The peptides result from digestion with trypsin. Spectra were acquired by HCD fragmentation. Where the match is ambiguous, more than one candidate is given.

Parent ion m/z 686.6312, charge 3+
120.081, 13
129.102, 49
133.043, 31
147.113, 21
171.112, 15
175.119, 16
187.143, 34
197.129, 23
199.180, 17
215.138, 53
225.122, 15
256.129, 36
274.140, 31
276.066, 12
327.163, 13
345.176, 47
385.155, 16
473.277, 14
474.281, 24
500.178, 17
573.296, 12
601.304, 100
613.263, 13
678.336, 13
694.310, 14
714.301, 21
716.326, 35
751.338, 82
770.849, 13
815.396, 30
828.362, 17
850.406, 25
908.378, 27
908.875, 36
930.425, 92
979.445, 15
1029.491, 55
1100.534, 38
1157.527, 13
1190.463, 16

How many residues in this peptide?
Peptide length = 18 residues.

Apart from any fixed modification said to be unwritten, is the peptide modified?
Yes, the peptide has carbamidomethylation on C3, carbamidomethylation on C6, carbamidomethylation on C7 and carbamidomethylation on C14.

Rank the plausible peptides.
ELC(cam)DLC(cam)C(cam)KEVGGAC(cam)TSAK (confident)

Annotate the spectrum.
ion	m/z
y8	751.34
a2	215.14
y1-H2O	129.10
y16++ M+1	908.88
imm C(cam)	133.04
y16++	908.38
y9	850.41
y1	147.11
y13++	714.30
y15++	828.36
b4-H2O	500.18
b9-H2O	1190.46
b3-H2O	385.16
y10	979.45
b2-H2O	225.12
y7	694.31
y14++	770.85
b5-H2O	613.26